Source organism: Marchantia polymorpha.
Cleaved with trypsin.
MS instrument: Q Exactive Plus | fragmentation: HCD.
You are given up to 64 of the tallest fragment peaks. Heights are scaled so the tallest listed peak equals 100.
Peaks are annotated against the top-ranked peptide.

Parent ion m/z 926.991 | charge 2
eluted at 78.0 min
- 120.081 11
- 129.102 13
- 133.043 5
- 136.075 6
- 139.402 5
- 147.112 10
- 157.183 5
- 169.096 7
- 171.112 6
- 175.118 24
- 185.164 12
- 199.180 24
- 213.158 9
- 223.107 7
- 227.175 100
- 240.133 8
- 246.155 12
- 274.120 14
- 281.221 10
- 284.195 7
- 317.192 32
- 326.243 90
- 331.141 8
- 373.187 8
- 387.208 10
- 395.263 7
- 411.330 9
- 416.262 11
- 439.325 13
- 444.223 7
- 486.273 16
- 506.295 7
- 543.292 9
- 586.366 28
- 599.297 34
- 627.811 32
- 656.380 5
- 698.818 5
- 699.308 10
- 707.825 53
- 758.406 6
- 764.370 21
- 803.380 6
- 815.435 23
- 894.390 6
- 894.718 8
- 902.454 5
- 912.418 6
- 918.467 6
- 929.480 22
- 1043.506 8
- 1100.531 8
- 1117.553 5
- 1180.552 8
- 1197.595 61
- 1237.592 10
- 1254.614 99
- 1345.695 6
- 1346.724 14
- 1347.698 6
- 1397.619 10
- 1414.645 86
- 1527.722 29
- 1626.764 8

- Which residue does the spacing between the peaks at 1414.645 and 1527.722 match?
  For a gap of 113.077, the match is leucine or isoleucine (L/I), with residue mass 113.084.

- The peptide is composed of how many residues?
  19 amino acid residues.

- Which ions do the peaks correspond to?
  immonium C(cam) = 133.043 | int GL = 171.112 | y1 = 175.118 | int LV-CO = 185.164 | a2 = 199.180 | int LV = 213.158 | b2 = 227.175 | y2 = 246.155 | int IC[Carbamidomethyl] = 274.120 | int LVA = 284.195 | y3 = 317.192 | b3 = 326.243 | int IC[Carbamidomethyl]G = 331.141 | int VIC[Carbamidomethyl] = 373.187 | a4 = 411.330 | y4 = 416.262 | b4 = 439.325 | int LVIC[Carbamidomethyl] = 486.273 | y6 = 586.366 | y13(2+) = 599.297 | y14(2+) = 627.811 | b6 = 656.380 | y15-H2O(2+) = 698.818 | y15-NH3(2+) = 699.308 | y15(2+) = 707.825 | y8 = 758.406 | y16(2+) = 764.370 | y9 = 815.435 | precursor-NH3(2+) = 918.467 | y10 = 929.480 | y11 = 1043.506 | y12 = 1100.531 | y13-NH3 = 1180.552 | y13 = 1197.595 | y14-NH3 = 1237.592 | y14 = 1254.614 | y15-NH3 = 1397.619 | y15 = 1414.645 | y16 = 1527.722

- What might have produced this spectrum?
  ILVIC[Carbamidomethyl]GPGNNGGDGLVAAR - 99%

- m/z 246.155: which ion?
  At m/z 246.155: y2, corresponding to the last 2 residues (AR), charge 1+.

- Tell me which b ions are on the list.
  b2, b3, b4 and b6.

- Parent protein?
  NAD(P)H-hydrate epimerase (Mp_1g29150, A0AAF6AVG2), residues 188 to 206; it is shared, with other genes numbering 1.